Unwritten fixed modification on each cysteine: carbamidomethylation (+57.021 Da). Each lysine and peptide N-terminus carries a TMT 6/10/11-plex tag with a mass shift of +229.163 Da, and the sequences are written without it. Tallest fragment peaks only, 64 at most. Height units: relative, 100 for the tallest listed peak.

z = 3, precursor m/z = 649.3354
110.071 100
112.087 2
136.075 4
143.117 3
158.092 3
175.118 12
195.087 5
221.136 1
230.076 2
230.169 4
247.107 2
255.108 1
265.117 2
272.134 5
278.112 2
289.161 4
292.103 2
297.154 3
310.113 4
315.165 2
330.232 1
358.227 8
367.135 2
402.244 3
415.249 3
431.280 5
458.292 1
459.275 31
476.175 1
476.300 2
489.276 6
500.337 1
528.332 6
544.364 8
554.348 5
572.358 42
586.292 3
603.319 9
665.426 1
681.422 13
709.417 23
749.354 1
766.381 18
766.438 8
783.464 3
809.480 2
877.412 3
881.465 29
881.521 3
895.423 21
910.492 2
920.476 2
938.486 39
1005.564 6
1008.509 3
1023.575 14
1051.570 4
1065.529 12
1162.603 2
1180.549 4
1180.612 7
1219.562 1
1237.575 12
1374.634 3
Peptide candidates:
1) QTLHGDGIEYNSLNR | 99%
Modified residues: only the fixed ones
Chemical formula: C80[13C]4H133N24[15N]O28
Precursor error: -0.7 ppm
Share of listed intensity explained: 93%
Precursor neutral mass: 1944.984 Da
Assigned peaks: 110.071 imm. H | 572.358 b3 | 938.486 b7 | 459.275 b2 | 881.465 b6 | 709.417 b4 | 895.423 y7 | 766.381 y6 | 1023.575 a8 | 681.422 a4 | 1065.529 y9 | 175.118 y1 | 1237.575 y11 | 603.319 y5 | 544.364 a3 | 766.438 b5 | 358.227 b1 | 1180.612 b9 | 489.276 y4 | 554.348 b3-H2O | 272.134 y2-NH3 | 195.087 internal HG | 431.280 a2 | 230.169 whole tag | 136.075 imm. Y | 1051.570 b8 | 1180.549 y10 | 310.113 internal HGD | 289.161 y2 | 877.412 y7-H2O | 586.292 y5-NH3 | 297.154 internal NSL-H2O | 1008.509 y8 | 1374.634 y12 | 158.092 y1-NH3 | 402.244 y3 | 367.135 internal HGDG | 315.165 internal NSL | 910.492 a7 | 920.476 b7-H2O | 230.076 internal GDG | 112.087 imm. R-NH3 | 278.112 internal YN | 1162.603 b9-H2O | 749.354 y6-NH3 | 330.232 a1 | 1219.562 y11-H2O

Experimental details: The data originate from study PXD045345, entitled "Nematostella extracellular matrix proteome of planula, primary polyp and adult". Material from Nematostella vectensis was analysed. Experimental condition: material: decellularized mesoglea (extracellular matrix). The peptides result from digestion with trypsin. Acquisition was done on Q Exactive.